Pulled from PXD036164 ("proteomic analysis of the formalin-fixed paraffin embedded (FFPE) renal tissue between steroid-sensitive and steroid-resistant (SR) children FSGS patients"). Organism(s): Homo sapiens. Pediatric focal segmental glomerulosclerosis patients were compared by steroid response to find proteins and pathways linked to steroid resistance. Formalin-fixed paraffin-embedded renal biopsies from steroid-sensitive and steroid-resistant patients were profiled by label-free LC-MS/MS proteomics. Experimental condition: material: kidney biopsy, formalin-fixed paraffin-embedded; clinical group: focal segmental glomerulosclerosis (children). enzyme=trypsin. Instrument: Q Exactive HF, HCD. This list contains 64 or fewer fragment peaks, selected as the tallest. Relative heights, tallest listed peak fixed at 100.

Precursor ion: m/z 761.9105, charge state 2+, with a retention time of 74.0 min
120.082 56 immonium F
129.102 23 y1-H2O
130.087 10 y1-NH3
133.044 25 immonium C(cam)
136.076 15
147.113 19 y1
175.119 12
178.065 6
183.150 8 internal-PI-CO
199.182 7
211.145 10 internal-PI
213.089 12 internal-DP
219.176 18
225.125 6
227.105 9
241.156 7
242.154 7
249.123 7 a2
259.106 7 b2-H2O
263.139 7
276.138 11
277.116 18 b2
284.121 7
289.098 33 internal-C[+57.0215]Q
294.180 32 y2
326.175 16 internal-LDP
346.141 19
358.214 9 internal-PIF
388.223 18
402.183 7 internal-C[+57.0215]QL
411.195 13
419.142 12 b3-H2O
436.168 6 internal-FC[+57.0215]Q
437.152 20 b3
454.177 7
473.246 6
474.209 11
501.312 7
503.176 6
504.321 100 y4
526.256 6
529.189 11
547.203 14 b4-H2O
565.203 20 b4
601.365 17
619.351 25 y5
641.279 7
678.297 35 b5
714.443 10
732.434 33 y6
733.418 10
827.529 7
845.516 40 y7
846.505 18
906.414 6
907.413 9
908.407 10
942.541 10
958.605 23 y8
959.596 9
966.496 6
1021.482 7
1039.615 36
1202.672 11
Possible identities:
* [+27.9949]-TFC[+57.0215]QLILDPIFK (fairly high)
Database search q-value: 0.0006
From protein: Elongation factor 2 (EEF2, P13639)
Residues: 288-299
Stretches of unproven order: T1-F2, P9-I10